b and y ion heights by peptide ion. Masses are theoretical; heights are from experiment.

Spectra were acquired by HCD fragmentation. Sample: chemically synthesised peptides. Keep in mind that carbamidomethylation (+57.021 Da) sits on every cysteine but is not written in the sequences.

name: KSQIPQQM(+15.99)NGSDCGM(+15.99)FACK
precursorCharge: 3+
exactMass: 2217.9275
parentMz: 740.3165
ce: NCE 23
Mz: [147.113,307.143,344.193,378.181,405.727,445.172,457.277,479.245,502.685,525.249,536.266,546.201,554.330,564.777,574.712,608.293,631.734,665.806,672.284,682.388,705.251,729.306,745.822,769.281,810.447,833.310,847.850,881.836,889.336,921.384,938.378,956.903,1004.363,1036.918,1071.525,1091.396,1128.547,1148.417,1262.460]
rel_int: [3,6,2,4,2,2,61,5,2,4,3,2,1,4,3,3,3,4,2,6,4,8,2,5,4,2,3,100,6,2,4,3,9,2,2,5,1,4,4]
ion: ["y1","y2","b3","y3","b7²⁺","y7²⁺","b4","b8²⁺","y8²⁺","y4","b9²⁺","y9²⁺","b5","b10²⁺","y10²⁺","b11²⁺","y11²⁺","b12²⁺","y5","b6","y12²⁺","y6","b13²⁺","y13²⁺","b7","y14²⁺","b15²⁺","y15²⁺","y7","b16²⁺","y16²⁺","b17²⁺","y8","b18²⁺","b9","y9","b10","y10","y11"]

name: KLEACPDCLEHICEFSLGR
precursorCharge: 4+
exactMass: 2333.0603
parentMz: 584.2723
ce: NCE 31
Mz: [173.116,175.119,216.632,232.140,242.186,290.166,301.652,345.224,371.229,407.692,432.257,434.703,442.266,559.774,578.264,579.325,602.297,624.296,677.300,680.838,708.367,733.842,760.853,813.857,814.376,818.366,866.893,868.398,878.379,951.913,974.407,981.482,1118.541,1216.534,1247.584]
rel_int: [1,12,2,29,8,5,3,32,18,4,100,2,42,27,40,40,78,16,11,25,21,10,66,10,31,28,59,66,23,2,7,26,16,2,6]
ion: ["y3²⁺","y1","y4²⁺","y2","b2","y5²⁺","b5²⁺","y3","b3","b7²⁺","y4","y7²⁺","b4","y9²⁺","y14³⁺","y5","b5","y10²⁺","b11²⁺","y11²⁺","y6","b12²⁺","y12²⁺","b13²⁺","b7","y13²⁺","y14²⁺","y7","b14²⁺","b15²⁺","b8","y8","y9","b10","y10"]

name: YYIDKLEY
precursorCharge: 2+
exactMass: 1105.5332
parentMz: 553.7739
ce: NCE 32
Mz: [182.081,311.124,327.134,424.208,440.218,552.303,555.245,667.330,780.414,796.424,925.467,943.477]
rel_int: [33,2,57,4,2,27,4,57,100,11,12,29]
ion: ["y1","y2","b2","y3","b3","y4","b4","y5","y6","b6","b7","y7"]

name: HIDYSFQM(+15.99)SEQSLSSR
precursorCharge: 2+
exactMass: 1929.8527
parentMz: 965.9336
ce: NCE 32
Mz: [175.119,251.150,349.183,366.177,462.267,529.241,549.299,616.273,677.358,763.341,806.400,891.400,893.432,1040.468,1168.526,1315.595,1402.627,1565.690,1680.717,1793.801]
rel_int: [16,100,17,44,6,19,20,9,25,5,17,10,25,10,9,19,17,16,33,6]
ion: ["y1","b2","y3","b3","y4","b4","y5","b5","y6","b6","y7","b7","y8","y9","y10","y11","y12","y13","y14","y15"]

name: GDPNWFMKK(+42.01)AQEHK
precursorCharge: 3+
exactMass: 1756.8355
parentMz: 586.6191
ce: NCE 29
Mz: [147.113,173.056,284.172,391.711,455.759,521.279,541.273,594.813,612.310,687.853,744.874,782.416,793.401,910.510,1041.551,1188.619]
rel_int: [6,14,8,5,6,11,2,23,9,45,45,9,100,5,5,5]
ion: ["y1","b2","y2","y6²⁺","y7²⁺","y8²⁺","y4","y9²⁺","y5","y10²⁺","y11²⁺","y6","y12²⁺","y7","y8","y9"]

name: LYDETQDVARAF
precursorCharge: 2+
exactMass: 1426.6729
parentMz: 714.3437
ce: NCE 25
Mz: [166.086,237.123,277.155,392.182,393.224,454.235,464.262,521.224,563.330,596.286,622.272,657.802,678.357,806.416,907.463,1036.506,1151.533,1314.596]
rel_int: [29,6,39,29,21,5,34,9,18,20,7,9,37,45,56,28,100,12]
ion: ["y1","y2","b2","b3","y3","y8²⁺","y4","b4","y5","b10²⁺","b5","y11²⁺","y6","y7","y8","y9","y10","y11"]

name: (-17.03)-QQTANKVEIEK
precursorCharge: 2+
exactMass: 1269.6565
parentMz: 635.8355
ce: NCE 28
Mz: [147.113,240.098,276.155,341.146,377.198,389.239,412.183,430.248,441.719,465.766,516.290,518.282,526.226,580.320,617.350,654.321,745.445,753.389,859.488,882.432,930.525,995.516,1031.573,1124.558]
rel_int: [100,46,94,74,2,64,34,12,7,32,68,62,18,3,66,9,47,48,58,69,28,38,23,34]
ion: ["y1","b2","y2","b3","b7²⁺","y3","b4","y7²⁺","b8²⁺","y8²⁺","y9²⁺","y4","b5","y10²⁺","y5","b6","y6","b7","y7","b8","y8","b9","y9","b10"]

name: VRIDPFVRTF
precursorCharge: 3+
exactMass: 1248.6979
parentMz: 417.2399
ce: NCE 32
Mz: [166.086,242.648,256.177,267.134,291.174,369.261,383.716,423.235,484.288,522.303,581.341,669.372,728.409,766.425]
rel_int: [2,7,17,6,2,5,2,25,86,100,41,29,7,7]
ion: ["y1","b4²⁺","b2","y2","b5²⁺","b3","y6²⁺","y3","b4","y4","b5","y5","b6","y6"]

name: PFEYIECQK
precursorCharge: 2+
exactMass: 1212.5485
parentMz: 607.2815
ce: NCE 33
Mz: [147.113,245.128,275.171,339.168,374.171,435.202,537.234,564.245,650.318,677.329,779.361,840.392,939.392,969.435,1116.503]
rel_int: [24,98,17,2,65,63,28,67,8,48,8,85,2,100,75]
ion: ["y1","b2","y2","y5²⁺","b3","y3","b4","y4","b5","y5","b6","y6","b7","y7","y8"]

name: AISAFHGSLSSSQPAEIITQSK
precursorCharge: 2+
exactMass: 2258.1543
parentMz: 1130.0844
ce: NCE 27
Mz: [234.145,463.251,576.335,627.325,689.419,785.878,884.462,885.455,986.552,1038.024,1273.617,1375.706,1570.750,1632.844,1796.918]
rel_int: [25,100,50,75,25,25,25,75,100,25,75,50,25,50,25]
ion: ["y2","y4","y5","b6","y6","b16²⁺","b9","y17²⁺","y9","y20²⁺","b13","y13","b16","y16","b18"]

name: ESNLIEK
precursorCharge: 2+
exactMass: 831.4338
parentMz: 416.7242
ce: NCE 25
Mz: [147.113,217.082,276.155,308.687,331.125,352.203,389.239,502.324,616.366,703.398]
rel_int: [63,8,77,2,2,2,100,32,25,13]
ion: ["y1","b2","y2","y5²⁺","b3","y6²⁺","y3","y4","y5","y6"]

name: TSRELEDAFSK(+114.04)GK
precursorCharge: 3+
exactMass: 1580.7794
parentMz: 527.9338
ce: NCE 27
Mz: [147.113,189.087,204.134,267.156,340.690,345.188,358.682,376.208,416.196,446.272,451.714,474.231,525.249,533.304,568.765,587.315,680.373,697.357,716.357,740.873,751.410,831.384,866.437,902.421,995.479,1049.490]
rel_int: [3,2,10,5,21,3,10,4,31,21,15,2,3,100,2,14,67,4,20,5,13,41,16,66,3,8]
ion: ["y1","b2","y2","y4²⁺","y5²⁺","b3","b6²⁺","y6²⁺","b7²⁺","y3","b8²⁺","b4","b9²⁺","y4","b10²⁺","b5","y5","y11²⁺","b6","y12²⁺","y6","b7","y7","b8","y8","b9"]

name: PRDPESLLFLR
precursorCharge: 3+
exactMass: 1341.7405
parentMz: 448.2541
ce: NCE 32
Mz: [175.119,185.098,218.139,233.624,254.161,274.681,288.203,298.145,341.661,369.188,398.203,435.271,466.241,548.355,595.283,661.440,682.315,748.472,795.400,877.514,908.484]
rel_int: [26,6,2,5,8,4,20,12,16,33,2,94,6,100,25,17,49,27,31,1,2]
ion: ["y1","b3²⁺","y3²⁺","b4²⁺","b2","y4²⁺","y2","b5²⁺","b6²⁺","b3","b7²⁺","y3","b4","y4","b5","y5","b6","y6","b7","y7","b8"]